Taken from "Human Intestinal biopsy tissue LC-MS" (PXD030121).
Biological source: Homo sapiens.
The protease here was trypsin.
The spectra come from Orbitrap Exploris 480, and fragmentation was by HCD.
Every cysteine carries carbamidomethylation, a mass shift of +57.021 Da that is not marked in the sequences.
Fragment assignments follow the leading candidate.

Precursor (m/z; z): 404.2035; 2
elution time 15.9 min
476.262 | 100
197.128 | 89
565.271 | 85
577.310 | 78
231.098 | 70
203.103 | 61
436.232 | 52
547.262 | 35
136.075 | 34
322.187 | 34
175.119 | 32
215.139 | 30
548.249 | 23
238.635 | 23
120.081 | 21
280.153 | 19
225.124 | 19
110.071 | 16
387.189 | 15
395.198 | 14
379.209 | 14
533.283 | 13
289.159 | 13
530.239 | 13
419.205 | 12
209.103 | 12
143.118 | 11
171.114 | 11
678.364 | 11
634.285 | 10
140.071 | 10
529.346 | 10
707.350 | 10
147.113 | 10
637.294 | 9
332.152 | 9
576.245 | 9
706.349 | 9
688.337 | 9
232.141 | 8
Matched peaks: 120.081 is imm(F) | 175.119 is y1 | 203.103 is a2 | 231.098 is b2 | 232.141 is y2 | 238.635 is y4^2 | 280.153 is y5-H2O^2 | 289.159 is y5^2 | 379.209 is y3 | 395.198 is prec-H2O^2 | 476.262 is y4 | 577.310 is y5 | 688.337 is y6-H2O | 706.349 is y6
Call: TETPFGR - high, 99%
Mods: none | Chemical formula: C35H54N10O12 | Precursor error: +0.2 ppm | Matched intensity: 44% | Backbone bonds with an ion: 6 of 6 | From protein: Mucin-2 (MUC2, Q02817) | Position in protein: 594-600 | Taxon: Homo sapiens | Neutral mass: 806.392 Da